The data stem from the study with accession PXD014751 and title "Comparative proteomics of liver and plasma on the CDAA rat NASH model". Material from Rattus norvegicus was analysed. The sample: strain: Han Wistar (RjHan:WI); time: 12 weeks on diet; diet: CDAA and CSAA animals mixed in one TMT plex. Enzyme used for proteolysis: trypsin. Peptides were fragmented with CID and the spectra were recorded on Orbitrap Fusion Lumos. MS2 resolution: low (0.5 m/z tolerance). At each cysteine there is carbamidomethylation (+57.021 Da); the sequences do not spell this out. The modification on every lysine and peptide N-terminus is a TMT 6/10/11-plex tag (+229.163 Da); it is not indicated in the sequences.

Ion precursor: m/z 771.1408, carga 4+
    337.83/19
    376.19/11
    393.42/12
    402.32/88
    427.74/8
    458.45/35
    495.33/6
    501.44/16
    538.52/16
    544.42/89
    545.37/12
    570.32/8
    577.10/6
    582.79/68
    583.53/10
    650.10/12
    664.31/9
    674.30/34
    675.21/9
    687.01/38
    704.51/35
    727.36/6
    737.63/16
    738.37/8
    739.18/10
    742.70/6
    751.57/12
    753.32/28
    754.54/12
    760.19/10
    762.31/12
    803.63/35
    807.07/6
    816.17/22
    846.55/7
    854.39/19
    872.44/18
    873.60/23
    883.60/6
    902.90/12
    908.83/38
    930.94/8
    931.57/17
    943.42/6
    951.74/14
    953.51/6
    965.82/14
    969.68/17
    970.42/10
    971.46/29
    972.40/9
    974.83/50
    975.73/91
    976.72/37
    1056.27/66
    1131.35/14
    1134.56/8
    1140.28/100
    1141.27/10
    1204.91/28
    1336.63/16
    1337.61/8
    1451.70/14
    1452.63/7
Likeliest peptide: EGEEPTVYSDDEEPKDEAARK - 99%
Modifications: only the fixed ones
Chemical formula: C123[13C]12H212N29[15N]3O49
Monoisotopic mass: 3080.5395 Da
Mass error: -1.7 ppm
Backbone bonds with an ion: 12 of 20
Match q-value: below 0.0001
Source protein: Membrane-associated progesterone receptor component 1 (Pgrmc1, P70580)
Protein positions: 173-193
Measured neutral mass: 3080.534 Da
Peak labels:
| m/z | ion |
|---|---|
| 337.83 | y(4)²⁺ or b(4)²⁺ |
| 376.19 | y(1) |
| 402.32 | y(5)²⁺ |
| 544.42 | y(10)³⁺ |
| 582.79 | y(11)³⁺ |
| 650.10 | y(13)³⁺ |
| 674.30 | b(4) |
| 675.21 | b(4) M+1 |
| 687.01 | y(8)²⁺ |
| 704.51 | y(14)³⁺ |
| 737.63 | y(15)³⁺ |
| 751.57 | y(9)²⁺ |
| 753.32 | b(5)-H2O |
| 803.63 | y(5) or y(17)³⁺ |
| 807.07 | y(10)-H2O²⁺ |
| 816.17 | y(10)²⁺ |
| 854.39 | b(6)-H2O |
| 872.44 | b(6) |
| 873.60 | y(11)²⁺ |
| 908.83 | y(20)³⁺ |
| 930.94 | y(12)²⁺ |
| 943.42 | a(7) |
| 953.51 | b(7)-H2O |
| 971.46 | b(7) |
| 972.40 | b(7) M+1 |
| 974.83 | y(13)²⁺ |
| 1056.27 | y(14)²⁺ |
| 1134.56 | b(8) |
| 1140.28 | b(16)²⁺ |
| 1204.91 | y(17)²⁺ or b(17)²⁺ |
| 1336.63 | b(10) |
| 1337.61 | b(10) M+1 |
| 1451.70 | b(11) |
| 1452.63 | b(11) M+1 |